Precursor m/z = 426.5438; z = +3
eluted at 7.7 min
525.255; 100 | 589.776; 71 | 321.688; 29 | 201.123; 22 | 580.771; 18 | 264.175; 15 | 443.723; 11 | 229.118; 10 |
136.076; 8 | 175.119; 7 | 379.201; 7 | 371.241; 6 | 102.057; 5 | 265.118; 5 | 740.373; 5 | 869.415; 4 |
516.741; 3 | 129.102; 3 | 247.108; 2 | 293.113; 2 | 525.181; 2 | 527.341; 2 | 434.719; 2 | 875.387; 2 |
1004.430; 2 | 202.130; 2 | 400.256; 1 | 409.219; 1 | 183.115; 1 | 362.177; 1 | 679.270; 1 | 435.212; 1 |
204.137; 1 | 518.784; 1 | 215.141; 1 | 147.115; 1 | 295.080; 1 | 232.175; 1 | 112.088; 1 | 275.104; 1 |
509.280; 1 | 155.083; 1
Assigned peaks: y(1) 175.119 | y(3) 371.241 | y(4) 527.341 | y(4)++ 264.175 | y(5)++ 321.688 | y(6)++ 379.201 | y(7)++ 443.723 | y(8)++ 525.255 | y(9)++ 589.776 | b(2) 229.118 | b(8) 1004.430 | y(6)-NH3 740.373 | y(7)-NH3 869.415 | y(7)-H2O++ 434.719 | y(7)-NH3++ 435.212 | y(8)-NH3++ 516.741 | y(9)-H2O++ 580.771 | a(2) 201.123 | int(EY-CO) 265.118 | int(EY-H2O) 275.104 | int(EY) 293.113 | Imm-E 102.057 | Imm-R-NH3 112.088 | Imm-Y 136.076
Assignment: VEYEDDRPVR [0.99]
Modifications: none; Chemical formula: C54H84N16O20; Share of listed intensity explained: 93%; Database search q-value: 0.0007; Peptide ends: one end was not made by the enzyme

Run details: Proteins were cut into peptides with trypsin. Spectra were recorded on Orbitrap Exploris 480 using HCD fragmentation.